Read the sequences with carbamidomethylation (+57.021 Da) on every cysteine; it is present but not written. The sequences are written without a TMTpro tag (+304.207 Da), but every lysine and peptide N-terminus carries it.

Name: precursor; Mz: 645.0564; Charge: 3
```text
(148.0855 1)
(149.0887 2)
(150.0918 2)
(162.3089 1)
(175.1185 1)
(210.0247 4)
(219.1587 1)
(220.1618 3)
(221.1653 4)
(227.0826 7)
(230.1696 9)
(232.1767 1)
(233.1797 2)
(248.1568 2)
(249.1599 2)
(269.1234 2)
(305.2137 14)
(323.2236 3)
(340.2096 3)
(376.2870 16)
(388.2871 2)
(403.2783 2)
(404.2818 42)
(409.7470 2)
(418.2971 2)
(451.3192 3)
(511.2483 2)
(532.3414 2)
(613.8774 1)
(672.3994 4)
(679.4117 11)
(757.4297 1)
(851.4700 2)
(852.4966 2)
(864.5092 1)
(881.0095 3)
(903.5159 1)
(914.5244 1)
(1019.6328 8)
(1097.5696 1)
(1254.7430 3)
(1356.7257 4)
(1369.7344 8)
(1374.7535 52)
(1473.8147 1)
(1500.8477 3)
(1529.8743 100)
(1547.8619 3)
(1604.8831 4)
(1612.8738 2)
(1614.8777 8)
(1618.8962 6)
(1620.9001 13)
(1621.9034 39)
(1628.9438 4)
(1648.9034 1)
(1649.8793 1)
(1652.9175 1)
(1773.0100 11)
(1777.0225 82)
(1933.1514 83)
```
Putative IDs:
1. VPGNIEAIRPMK - 0.90
Error: -0.1 ppm
Assignments:
```text
(148.0855 1) "unknown"
(149.0887 2) "unknown"
(150.0918 2) "unknown"
(162.3089 1) "unknown"
(175.1185 1) "unknown"
(210.0247 4) "unknown"
(219.1587 1) "unknown"
(220.1618 3) "unknown"
(221.1653 4) "unknown"
(227.0826 7) "unknown"
(230.1696 9) "unknown"
(232.1767 1) "unknown"
(233.1797 2) "unknown"
(248.1568 2) "unknown"
(249.1599 2) "unknown"
(269.1234 2) "int(PGN)"
(305.2137 14) "tag ion"
(323.2236 3) "unknown"
(340.2096 3) "y3^2"
(376.2870 16) "a1"
(388.2871 2) "unknown"
(403.2783 2) "unknown"
(404.2818 42) "b1"
(409.7470 2) "y4-NH3^2"
(418.2971 2) "unknown"
(451.3192 3) "y1"
(511.2483 2) "int(PGNIE)"
(532.3414 2) "unknown"
(613.8774 1) "unknown"
(672.3994 4) "b4"
(679.4117 11) "y3"
(757.4297 1) "unknown"
(851.4700 2) "unknown"
(852.4966 2) "unknown"
(864.5092 1) "unknown"
(881.0095 3) "unknown"
(903.5159 1) "unknown"
(914.5244 1) "b6"
(1019.6328 8) "y6"
(1097.5696 1) "unknown"
(1254.7430 3) "b9"
(1356.7257 4) "unknown"
(1369.7344 8) "unknown"
(1374.7535 52) "unknown"
(1473.8147 1) "unknown"
(1500.8477 3) "unknown"
(1529.8743 100) "y11"
(1547.8619 3) "unknown"
(1604.8831 4) "unknown"
(1612.8738 2) "unknown"
(1614.8777 8) "unknown"
(1618.8962 6) "unknown"
(1620.9001 13) "unknown"
(1621.9034 39) "unknown"
(1628.9438 4) "unknown"
(1648.9034 1) "unknown"
(1649.8793 1) "unknown"
(1652.9175 1) "unknown"
(1773.0100 11) "unknown"
(1777.0225 82) "unknown"
(1933.1514 83) "precursor"
```

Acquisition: The protease here was trypsin. The peptides were measured on Orbitrap Exploris 480. These are deconvoluted peaks, so an ion of higher charge, the precursor included, can appear at its 1+ m/z.